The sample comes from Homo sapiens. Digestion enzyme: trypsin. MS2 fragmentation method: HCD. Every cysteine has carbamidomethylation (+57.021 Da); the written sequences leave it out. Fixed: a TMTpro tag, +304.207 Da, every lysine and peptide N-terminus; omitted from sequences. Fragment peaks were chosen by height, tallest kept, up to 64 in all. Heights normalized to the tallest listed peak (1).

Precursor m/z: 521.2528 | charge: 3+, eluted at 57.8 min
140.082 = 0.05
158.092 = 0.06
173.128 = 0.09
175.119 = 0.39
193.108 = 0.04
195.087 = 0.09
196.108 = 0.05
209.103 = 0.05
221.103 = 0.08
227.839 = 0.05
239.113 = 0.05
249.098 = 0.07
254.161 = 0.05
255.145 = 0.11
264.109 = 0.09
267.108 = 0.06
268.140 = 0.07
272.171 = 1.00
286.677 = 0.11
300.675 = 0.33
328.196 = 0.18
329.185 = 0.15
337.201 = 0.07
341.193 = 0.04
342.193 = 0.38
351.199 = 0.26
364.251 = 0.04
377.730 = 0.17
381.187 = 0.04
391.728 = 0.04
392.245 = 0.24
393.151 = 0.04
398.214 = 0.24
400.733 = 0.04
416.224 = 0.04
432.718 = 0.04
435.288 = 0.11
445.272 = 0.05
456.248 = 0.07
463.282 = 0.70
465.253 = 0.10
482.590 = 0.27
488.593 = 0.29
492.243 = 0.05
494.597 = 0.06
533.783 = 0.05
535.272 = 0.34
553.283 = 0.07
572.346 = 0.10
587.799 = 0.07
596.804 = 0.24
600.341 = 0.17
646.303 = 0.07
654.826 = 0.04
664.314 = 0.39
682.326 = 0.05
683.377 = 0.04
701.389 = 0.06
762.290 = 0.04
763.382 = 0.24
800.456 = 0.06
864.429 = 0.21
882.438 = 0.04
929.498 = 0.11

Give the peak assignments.
175.119 → y1
272.171 → y2
762.290 → y6
392.245 → b1
463.282 → b2
600.341 → b3
300.675 → b3++
701.389 → b4
351.199 → b4++
800.456 → b5
400.733 → b5++
929.498 → b6
465.253 → b6++
533.783 → b7++
158.092 → y1-NH3
254.161 → y2-H2O
255.145 → y2-NH3
341.193 → y3-H3PO4
398.214 → y4-H3PO4
535.272 → y5-H3PO4
268.140 → y5-H3PO4++
664.314 → y6-H3PO4
763.382 → y7-H3PO4
864.429 → y8-H3PO4
432.718 → y8-H3PO4++
445.272 → b2-H2O
683.377 → b4-H2O
342.193 → b4-H2O++
391.728 → b5-H2O++
456.248 → b6-H2O++
553.283 → b8-H2O++
596.804 → b9-H3PO4++
364.251 → a1
435.288 → a2
572.346 → a3
488.593 → p-H3PO4+++
195.087 → internal HG
209.103 → internal AH
221.103 → internal HT-H2O
239.113 → internal HT
249.098 → internal EH-H2O
267.108 → internal EH

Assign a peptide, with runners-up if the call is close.
SAHTVEHGS(ph)PR, probability 0.99

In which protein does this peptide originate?
Scavenger receptor class F member 2 (SCARF2, Q96GP6), residues 710 to 720.

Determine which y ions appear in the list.
y1, y2 and y6.

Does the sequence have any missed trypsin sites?
Missed cleavages: none.

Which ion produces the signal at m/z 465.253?
The annotation at m/z 465.253 is b6++, which stands for the first 6 residues (SAHTVE), charge 2+.